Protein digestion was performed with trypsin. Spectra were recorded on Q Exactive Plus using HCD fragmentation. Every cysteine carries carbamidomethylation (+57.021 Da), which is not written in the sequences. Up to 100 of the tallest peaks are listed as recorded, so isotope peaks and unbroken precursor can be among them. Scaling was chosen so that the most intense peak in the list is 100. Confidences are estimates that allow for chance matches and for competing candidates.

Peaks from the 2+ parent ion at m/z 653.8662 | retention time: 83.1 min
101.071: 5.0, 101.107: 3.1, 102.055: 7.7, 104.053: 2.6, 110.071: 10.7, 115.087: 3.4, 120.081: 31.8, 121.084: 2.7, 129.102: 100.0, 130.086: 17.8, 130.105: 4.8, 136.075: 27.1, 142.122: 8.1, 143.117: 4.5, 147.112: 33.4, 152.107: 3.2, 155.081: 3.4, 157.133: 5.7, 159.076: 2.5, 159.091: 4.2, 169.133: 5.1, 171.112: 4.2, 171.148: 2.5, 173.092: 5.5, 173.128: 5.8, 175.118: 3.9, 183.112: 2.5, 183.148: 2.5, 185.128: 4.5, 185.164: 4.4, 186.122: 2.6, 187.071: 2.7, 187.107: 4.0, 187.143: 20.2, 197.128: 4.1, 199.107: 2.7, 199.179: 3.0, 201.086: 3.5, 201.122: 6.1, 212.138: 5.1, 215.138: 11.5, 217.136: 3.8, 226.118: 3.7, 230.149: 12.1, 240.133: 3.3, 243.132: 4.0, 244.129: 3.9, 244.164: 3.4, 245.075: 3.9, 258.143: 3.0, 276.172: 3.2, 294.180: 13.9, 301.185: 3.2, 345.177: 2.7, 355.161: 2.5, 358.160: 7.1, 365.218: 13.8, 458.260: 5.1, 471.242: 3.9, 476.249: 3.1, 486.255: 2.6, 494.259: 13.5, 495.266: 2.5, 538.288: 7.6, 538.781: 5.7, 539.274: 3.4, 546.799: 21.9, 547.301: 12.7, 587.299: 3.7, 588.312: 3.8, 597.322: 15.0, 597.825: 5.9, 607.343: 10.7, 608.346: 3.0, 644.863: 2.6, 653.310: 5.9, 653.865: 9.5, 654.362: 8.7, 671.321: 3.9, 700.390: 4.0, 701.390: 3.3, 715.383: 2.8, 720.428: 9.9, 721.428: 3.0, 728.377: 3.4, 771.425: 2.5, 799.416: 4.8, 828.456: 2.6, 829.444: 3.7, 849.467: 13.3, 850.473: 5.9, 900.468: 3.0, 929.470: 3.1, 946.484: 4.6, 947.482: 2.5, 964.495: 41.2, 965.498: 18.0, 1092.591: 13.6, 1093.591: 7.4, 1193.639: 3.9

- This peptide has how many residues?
  The peptide has 11 residues.

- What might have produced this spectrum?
  LTKDELIEAFK (confidence 99%)

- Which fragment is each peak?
  101.107 → imm(K)
102.055 → imm(E)
120.081 → imm(F)
121.084 → imm(F) iso1
129.102 → y1-H2O
130.086 → y1-NH3
130.105 → y1-H2O iso1
147.112 → y1
173.092 → int EA-CO
187.143 → a2
197.128 → b2-H2O
201.086 → int EA
212.138 → int TK-H2O
215.138 → b2
230.149 → int TK
243.132 → int EL
244.129 → int KD
245.075 → int DE
294.180 → y2
345.177 → int TKD
358.160 → int DEL
365.218 → y3
458.260 → b4
471.242 → int DELI
476.249 → y4-H2O
486.255 → int KDEL
494.259 → y4
495.266 → y4 iso1
538.288 → y9-NH3^2
546.799 → y9^2
547.301 → y9^2 iso1
587.299 → b5
588.312 → y10-H2O^2
597.322 → y10^2
597.825 → y10^2 iso1
607.343 → y5
608.346 → y5 iso1
644.863 → prec-H2O^2
653.865 → prec^2
654.362 → prec^2 iso1
700.390 → b6
701.390 → b6 iso1
720.428 → y6
721.428 → y6 iso1
849.467 → y7
850.473 → y7 iso1
946.484 → y8-H2O
947.482 → y8-H2O iso1
964.495 → y8
965.498 → y8 iso1
1092.591 → y9
1093.591 → y9 iso1
1193.639 → y10

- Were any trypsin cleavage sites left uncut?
  1; cleavage was missed after K3.